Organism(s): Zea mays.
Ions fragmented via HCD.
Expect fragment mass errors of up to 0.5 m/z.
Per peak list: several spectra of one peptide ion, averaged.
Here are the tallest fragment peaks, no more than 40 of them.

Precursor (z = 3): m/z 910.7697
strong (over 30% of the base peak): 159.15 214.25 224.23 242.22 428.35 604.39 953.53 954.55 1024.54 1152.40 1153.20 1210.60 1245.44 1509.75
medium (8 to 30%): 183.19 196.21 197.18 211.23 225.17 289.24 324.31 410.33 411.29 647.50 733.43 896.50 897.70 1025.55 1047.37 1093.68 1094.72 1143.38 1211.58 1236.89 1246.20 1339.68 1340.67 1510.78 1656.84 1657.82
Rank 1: QLWPILADHFGLEWAGYEGEENR (secure)
PTMs: none | Formula: C126H176N32O37
Interpreted peaks:
m/z 159.15: imm(W)
m/z 214.25: a(2)
m/z 224.23: b(2)-H2O
m/z 242.22: b(2)
m/z 289.24: y(2)
m/z 410.33: b(3)-H2O
m/z 411.29: b(3)-NH3
m/z 428.35: b(3)
m/z 604.39: y(5)
m/z 733.43: y(6)
m/z 896.50: y(7)
m/z 897.70: y(15)++
m/z 953.53: y(8)
m/z 954.55: y(8) isotope
m/z 1024.54: y(9)
m/z 1025.55: y(9) isotope
m/z 1047.37: y(18)++
m/z 1143.38: y(20)-H2O++
m/z 1152.40: y(20)++
m/z 1210.60: y(10)
m/z 1211.58: y(10) isotope
m/z 1245.44: y(21)++
m/z 1339.68: y(11)
m/z 1340.67: y(11) isotope
m/z 1509.75: y(13)
m/z 1510.78: y(13) isotope
m/z 1656.84: y(14)
m/z 1657.82: y(14) isotope